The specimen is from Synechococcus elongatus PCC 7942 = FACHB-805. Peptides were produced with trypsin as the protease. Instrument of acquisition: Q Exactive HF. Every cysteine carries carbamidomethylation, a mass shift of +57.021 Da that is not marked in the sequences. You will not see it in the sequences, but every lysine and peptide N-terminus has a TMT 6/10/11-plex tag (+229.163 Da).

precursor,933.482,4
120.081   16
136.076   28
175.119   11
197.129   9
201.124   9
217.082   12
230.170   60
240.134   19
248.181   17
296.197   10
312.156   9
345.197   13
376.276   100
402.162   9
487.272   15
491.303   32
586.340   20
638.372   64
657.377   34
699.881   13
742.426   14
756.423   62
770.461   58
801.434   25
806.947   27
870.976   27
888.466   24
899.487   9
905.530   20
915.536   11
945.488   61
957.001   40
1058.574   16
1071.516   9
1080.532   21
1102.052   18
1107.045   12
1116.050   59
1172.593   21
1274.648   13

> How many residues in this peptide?
It has 31 residues.

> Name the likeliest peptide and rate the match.
DAAVAIVSDRNGITQGDCSAIISELGSYFDK, very strong

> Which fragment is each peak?
376.276 (y1); 491.303 (y2); 638.372 (y3); 801.434 (y4); 888.466 (y5); 945.488 (y6); 1058.574 (y7); 1274.648 (y9); 345.197 (b1); 487.272 (b3); 586.340 (b4); 657.377 (b5); 770.461 (b6); 699.881 (b12^2); 756.423 (b13^2); 806.947 (b14^2); 870.976 (b15^2); 899.487 (b16^2); 957.001 (b17^2); 1080.532 (b19^2); 1116.050 (b20^2); 1172.593 (b21^2); 1107.045 (b20-H2O^2); 201.124 (IS internal); 217.082 (SE internal); 402.162 (TQGD internal); 120.081 (immonium F); 136.076 (immonium Y); 230.170 (tag ion)

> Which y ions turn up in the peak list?
y1, y2, y3, y4, y5, y6, y7 and y9.

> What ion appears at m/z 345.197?
The ion at m/z 345.197 is b1, corresponding to the first residue (D), charge 1+.

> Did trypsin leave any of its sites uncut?
1 altogether: after R10.